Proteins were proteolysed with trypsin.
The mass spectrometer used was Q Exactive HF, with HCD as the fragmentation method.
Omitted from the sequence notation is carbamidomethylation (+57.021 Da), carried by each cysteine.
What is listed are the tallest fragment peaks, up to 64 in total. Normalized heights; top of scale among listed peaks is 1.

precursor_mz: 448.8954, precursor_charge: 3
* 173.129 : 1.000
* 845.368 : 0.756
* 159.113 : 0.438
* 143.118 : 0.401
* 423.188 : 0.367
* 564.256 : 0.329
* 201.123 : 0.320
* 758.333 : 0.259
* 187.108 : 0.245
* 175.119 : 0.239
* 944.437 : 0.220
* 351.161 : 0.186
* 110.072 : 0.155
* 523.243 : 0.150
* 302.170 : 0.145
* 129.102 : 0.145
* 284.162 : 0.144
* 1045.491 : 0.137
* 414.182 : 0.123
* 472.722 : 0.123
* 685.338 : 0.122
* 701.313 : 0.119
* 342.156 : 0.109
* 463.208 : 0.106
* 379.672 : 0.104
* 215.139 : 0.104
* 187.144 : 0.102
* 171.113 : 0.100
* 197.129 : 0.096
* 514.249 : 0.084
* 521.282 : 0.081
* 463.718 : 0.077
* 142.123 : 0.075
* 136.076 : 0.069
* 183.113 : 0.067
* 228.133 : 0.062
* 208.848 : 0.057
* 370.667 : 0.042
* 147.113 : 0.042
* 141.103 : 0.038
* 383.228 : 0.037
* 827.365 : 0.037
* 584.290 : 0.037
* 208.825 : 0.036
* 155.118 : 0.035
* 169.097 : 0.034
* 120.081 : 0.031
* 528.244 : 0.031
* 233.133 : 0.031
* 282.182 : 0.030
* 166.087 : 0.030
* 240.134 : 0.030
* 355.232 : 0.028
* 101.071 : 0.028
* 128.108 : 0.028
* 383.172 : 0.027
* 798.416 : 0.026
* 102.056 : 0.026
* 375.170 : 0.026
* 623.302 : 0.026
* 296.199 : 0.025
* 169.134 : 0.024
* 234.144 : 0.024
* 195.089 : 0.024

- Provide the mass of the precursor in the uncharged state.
  1343.664 Da, which is the difference m/z − 1.00728 multiplied by 3.

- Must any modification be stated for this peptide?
  Negative.

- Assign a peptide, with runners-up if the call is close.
  VSLTVSGHTCQR
Conf.: 0.99

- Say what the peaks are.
  internal-SL-CO 173.129, y7 845.368, a2 159.113, y7(2+) 423.188, y4 564.256, internal-SL 201.123, y6 758.333, b2 187.108, y1 175.119, y8 944.437, y5(2+) 351.161, Imm-H 110.072, y9(2+) 523.243, internal-SLT 302.170, internal-SLT-H2O 284.162, y9 1045.491, y7-H2O(2+) 414.182, y8(2+) 472.722, y5 701.313, y5-H2O(2+) 342.156, y3 463.208, y6(2+) 379.672, internal-LT 215.139, internal-LT-CO 187.144, internal-LT-H2O 197.129, y8-H2O(2+) 463.718, internal-SL-H2O 183.113, y6-H2O(2+) 370.667, b4-H2O 383.228, y7-H2O 827.365, b2-H2O 169.097, b3-H2O 282.182, Imm-Q 101.071, y11(2+) 623.302, internal-GH 195.089

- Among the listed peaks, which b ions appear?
  b2.

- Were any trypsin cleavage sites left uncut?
  Zero missed sites.

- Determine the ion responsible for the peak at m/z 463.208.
  That peak, m/z 463.208, is y3: the last 3 residues (CQR), charge 1+.